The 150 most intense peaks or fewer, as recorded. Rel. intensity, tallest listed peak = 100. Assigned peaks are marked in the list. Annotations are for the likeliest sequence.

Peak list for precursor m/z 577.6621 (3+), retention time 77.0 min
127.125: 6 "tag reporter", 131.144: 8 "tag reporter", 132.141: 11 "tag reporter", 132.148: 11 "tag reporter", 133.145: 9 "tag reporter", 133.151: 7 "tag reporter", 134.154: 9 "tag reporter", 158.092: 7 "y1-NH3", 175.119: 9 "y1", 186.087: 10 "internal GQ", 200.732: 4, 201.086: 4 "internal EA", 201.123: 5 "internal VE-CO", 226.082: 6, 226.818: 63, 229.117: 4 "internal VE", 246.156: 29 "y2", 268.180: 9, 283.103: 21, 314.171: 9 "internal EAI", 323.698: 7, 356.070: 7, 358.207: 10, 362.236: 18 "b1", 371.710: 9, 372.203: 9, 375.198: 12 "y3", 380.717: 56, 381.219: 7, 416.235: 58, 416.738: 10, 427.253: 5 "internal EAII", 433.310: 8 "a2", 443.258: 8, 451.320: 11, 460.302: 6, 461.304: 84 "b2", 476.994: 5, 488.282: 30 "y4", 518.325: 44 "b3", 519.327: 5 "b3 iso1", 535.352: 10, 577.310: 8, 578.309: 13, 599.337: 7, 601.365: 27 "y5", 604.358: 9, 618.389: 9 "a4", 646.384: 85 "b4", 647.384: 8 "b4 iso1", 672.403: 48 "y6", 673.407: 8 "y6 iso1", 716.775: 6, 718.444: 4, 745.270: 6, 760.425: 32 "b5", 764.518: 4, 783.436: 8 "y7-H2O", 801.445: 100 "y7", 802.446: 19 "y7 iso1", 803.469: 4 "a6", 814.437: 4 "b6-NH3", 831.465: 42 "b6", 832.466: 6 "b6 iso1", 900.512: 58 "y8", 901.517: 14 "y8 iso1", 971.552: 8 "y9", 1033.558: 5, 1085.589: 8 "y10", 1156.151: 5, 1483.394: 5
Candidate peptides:
1. (tmtpro)-GVGQNAVEAIIEAR, 99%
Molecular formula: C68[13C]7H128N20[15N]2O24; Error: -0.2 ppm; Matched intensity: 68%; Bonds covered: 13 of 13; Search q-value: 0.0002; Protein match: DNA polymerase III subunit alpha (dnaE, Q6MLD4); Order not fixed by the main ion series: none

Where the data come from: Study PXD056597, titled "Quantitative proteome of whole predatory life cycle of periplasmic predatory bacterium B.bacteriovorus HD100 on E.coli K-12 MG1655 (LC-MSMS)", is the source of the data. This one is from Bdellovibrio bacteriovorus HD100. Sample conditions: strain: HD100 and K-12 MG1655; material: cell pellet; genotype: wild type; medium: Ca/HEPES buffer. The proteins underwent trypsin digestion. Acquisition instrument: Orbitrap Fusion Lumos.